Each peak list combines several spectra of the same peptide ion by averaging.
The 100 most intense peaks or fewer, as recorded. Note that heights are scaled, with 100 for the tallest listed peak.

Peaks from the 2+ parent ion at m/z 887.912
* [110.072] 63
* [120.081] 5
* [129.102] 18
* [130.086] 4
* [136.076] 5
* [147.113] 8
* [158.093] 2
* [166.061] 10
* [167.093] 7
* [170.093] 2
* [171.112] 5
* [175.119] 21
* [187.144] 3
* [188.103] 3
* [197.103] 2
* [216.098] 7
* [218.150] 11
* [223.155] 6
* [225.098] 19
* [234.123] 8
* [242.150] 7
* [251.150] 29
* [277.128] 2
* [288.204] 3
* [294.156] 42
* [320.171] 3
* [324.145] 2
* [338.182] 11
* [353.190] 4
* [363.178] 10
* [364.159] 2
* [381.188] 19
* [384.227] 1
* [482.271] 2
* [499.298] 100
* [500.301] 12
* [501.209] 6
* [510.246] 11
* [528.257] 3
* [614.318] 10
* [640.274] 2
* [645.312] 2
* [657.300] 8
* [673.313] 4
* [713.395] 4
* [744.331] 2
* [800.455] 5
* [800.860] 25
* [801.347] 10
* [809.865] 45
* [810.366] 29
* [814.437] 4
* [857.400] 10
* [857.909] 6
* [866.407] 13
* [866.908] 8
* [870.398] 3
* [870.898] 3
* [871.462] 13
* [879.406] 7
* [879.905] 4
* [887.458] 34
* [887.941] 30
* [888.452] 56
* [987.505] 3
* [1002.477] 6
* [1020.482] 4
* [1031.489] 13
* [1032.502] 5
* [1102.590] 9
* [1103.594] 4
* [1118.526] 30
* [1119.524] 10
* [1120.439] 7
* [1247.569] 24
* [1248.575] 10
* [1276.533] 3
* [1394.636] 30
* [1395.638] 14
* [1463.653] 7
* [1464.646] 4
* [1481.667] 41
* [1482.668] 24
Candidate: [Carbamyl]-IHSFESC[Carbamidomethyl]GTVDGPGIR
Estimated probability: 99%
PTMs: carbamylation on the N-terminus and carbamidomethylation on C7 | Monoisotopic mass: 1773.8104 Da | Share of listed intensity explained: 67% | From protein: Pyruvate formate-lyase 1-activating enzyme (pflA, P0A9N4) | Residues: 7-22 | Protein's organism: Escherichia coli
Identified fragments:
- y1, 175.119
- y2, 288.204
- y5, 499.298
- y7, 713.395
- y8, 814.437
- y9, 871.462
- y10, 1031.489
- y11, 1118.526
- y12, 1247.569
- y13, 1394.636
- y14, 1481.667
- y15^2, 809.865
- b2, 294.156
- b3, 381.188
- b4, 528.257
- b5, 657.300
- b6, 744.331
- b11, 1276.533
- b15^2, 800.860
- y1-NH3, 158.093
- y5-NH3, 482.271
- y14-H2O, 1463.653
- y15-NH3^2, 801.347
- b3-H2O, 363.178
- b4-H2O, 510.246
- a1, 129.102
- a3, 353.190
- p-NH3^2, 879.406
- int GI, 171.112
- int HS-CO, 197.103
- int HS, 225.098
- int HSFE, 501.209
- imm. H, 110.072
- imm. F, 120.081
- y5 13C, 500.301
- y15^2 13C, 810.366
- p-NH3^2 13C, 879.905
- y10 13C, 1032.502
- y11 13C, 1119.524
- y12 13C, 1248.575
- y13 13C, 1395.638
- y14-H2O 13C, 1464.646
- y14 13C, 1482.668

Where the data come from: The sample was sourced from Escherichia coli. Precursors were fragmented using HCD.